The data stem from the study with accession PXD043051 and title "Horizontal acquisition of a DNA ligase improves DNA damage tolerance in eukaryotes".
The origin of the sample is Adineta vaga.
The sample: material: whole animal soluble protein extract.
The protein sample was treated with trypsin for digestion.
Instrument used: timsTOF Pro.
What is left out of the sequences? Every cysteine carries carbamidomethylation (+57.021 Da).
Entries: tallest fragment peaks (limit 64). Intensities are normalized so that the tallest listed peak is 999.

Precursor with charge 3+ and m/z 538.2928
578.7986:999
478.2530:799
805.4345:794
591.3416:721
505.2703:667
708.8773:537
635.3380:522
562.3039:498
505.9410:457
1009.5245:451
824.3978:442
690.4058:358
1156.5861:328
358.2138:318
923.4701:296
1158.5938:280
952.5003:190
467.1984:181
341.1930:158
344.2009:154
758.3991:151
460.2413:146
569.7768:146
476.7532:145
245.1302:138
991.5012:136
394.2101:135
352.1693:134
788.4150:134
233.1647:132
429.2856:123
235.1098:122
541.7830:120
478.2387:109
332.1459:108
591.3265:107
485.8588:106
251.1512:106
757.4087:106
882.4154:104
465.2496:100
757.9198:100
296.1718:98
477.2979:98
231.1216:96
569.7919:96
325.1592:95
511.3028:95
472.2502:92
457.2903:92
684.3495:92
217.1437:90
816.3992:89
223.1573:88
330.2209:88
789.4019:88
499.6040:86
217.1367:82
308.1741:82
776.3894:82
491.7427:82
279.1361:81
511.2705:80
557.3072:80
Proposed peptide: VPFIFGFDVIHGHK
Estimated confidence: very strong, 99%
Could also be: none close
Modifications: none
Formula: C80H113N19O17
Error: +0.2 ppm
Backbone bonds with an ion: 11 of 13
Precursor neutral mass: 1611.857 Da
Assignments:
y3 +GHK	341.1930
y4 +H	478.2530
y5 +I	591.3416
y5²⁺	296.1718
y6 +V	690.4058
y7 +D	805.4345
y8 +F	952.5003
y8²⁺	476.7532
y9 +G	1009.5245
y9²⁺	505.2703
y10 +F	1156.5861
y10²⁺	578.7986
y11²⁺ +I	635.3380
y12²⁺ +F	708.8773
y13²⁺ +P	757.4087
b3 +VPF	344.2009
b8	923.4701
y4-H2O	460.2413
y7-NH3	788.4150
y7-H2O²⁺	394.2101
y9-H2O	991.5012
y10-H2O²⁺	569.7919
internal IH-CO	223.1573
internal PF	245.1302
internal IH	251.1512
internal IHG	308.1741
internal HGH	332.1459
internal FGF	352.1693
internal PFI	358.2138
internal FIFG	465.2496
internal PFIFG	562.3039